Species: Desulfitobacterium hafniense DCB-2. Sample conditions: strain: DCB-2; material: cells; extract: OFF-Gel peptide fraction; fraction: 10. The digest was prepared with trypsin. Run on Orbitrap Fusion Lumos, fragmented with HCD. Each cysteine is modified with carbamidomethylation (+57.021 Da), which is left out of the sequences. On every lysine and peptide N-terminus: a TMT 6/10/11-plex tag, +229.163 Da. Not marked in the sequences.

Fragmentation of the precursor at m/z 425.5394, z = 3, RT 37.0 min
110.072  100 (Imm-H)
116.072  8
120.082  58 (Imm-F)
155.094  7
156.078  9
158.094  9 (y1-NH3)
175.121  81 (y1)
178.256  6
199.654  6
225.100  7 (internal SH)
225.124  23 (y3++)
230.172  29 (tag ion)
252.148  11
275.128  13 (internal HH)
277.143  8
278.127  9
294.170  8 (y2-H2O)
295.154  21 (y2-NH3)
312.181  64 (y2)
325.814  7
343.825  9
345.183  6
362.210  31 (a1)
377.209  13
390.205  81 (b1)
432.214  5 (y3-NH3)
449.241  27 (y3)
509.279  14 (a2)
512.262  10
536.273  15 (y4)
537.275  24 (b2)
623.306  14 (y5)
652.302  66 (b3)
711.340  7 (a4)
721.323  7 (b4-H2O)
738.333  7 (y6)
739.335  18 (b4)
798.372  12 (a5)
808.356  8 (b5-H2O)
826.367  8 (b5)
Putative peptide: CFDSSHHR - very strong
Modifications: only the fixed ones
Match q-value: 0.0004
Protein: Xylose isomerase domain protein TIM barrel (Dhaf_4027, B8FT21)
Position in protein: 167-174
Neutral mass: 1273.596 Da
Order taken from the database: none